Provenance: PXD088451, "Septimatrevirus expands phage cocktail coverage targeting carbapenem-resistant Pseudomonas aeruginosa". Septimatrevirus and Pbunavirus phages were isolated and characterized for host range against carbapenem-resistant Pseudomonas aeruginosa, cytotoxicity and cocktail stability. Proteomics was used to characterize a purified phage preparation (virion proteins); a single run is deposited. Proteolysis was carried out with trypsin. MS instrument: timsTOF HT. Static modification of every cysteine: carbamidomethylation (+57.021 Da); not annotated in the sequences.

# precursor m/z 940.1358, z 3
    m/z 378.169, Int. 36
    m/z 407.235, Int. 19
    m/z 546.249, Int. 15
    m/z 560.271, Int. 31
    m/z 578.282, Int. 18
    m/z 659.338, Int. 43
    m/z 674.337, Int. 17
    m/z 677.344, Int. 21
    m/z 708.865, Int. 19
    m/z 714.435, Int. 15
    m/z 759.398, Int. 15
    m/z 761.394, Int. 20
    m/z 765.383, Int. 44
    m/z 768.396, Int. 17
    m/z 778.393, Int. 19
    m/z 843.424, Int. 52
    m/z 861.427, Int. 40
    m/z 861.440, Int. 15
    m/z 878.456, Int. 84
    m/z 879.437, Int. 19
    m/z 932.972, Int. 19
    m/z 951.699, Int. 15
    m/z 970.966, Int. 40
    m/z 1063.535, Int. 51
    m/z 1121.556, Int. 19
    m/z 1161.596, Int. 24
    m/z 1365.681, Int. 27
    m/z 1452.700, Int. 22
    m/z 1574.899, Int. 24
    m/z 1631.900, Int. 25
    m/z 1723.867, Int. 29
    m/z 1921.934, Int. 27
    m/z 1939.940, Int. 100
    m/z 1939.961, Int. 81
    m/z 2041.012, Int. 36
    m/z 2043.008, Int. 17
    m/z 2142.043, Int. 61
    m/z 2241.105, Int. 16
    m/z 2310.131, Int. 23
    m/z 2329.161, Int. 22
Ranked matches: no peptide assigned
Measured neutral mass: 2817.386 Da